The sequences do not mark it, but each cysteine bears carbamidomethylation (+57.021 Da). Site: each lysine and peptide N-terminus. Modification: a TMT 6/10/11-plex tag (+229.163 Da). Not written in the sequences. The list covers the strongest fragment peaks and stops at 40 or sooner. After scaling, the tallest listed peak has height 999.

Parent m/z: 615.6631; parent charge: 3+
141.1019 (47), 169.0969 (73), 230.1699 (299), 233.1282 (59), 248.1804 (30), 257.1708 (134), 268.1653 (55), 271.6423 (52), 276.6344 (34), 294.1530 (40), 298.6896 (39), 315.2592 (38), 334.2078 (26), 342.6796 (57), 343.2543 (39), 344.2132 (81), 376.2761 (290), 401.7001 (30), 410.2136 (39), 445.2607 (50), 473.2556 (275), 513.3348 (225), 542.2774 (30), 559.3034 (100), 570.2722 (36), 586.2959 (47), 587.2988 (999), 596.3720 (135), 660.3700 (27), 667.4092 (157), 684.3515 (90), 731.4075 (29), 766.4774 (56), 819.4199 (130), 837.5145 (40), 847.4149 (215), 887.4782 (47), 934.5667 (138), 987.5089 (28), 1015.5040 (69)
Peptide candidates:
1. NENPYPAVAM(ox)HK, 0.99
Modified residues: oxidation on M10
Molecular formula: C76[13C]8H131N19[15N]2O23S
Calculated mass: 1843.9656 Da
Matched intensity: 86%
Backbone bonds with an ion: 10 of 11
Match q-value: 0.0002
From protein: SET binding factor 1 (Sbf1, M0RAP5)
Position in protein: 477-488
Neutral mass: 1843.967 Da
Interpreted peaks: y1 +K = 376.28, y2 +H = 513.33, y2^2+ = 257.17, y3 +M(ox) = 660.37, y4 +A = 731.41, b1 +N = 344.21, b2 +E = 473.26, b3 +N = 587.30, b4 +P = 684.35, b5 +Y = 847.41, b7 +PA = 1015.50, y3-CH4SO = 596.37, y4-CH4SO = 667.41, y5-CH4SO = 766.48, y6-CH4SO = 837.51, y7-CH4SO = 934.57, b3-NH3 = 570.27, a2 = 445.26, a3 = 559.30, a5 = 819.42, a7 = 987.51, int PA-CO = 141.10, int PA = 169.10, int PAV = 268.17, cleaved tag = 230.17

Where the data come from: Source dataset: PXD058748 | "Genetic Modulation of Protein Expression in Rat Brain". Biological source: Rattus norvegicus. Sample conditions: material: whole brain. Digestion protease: trypsin. Peptides were fragmented with HCD and the spectra were recorded on Orbitrap Fusion.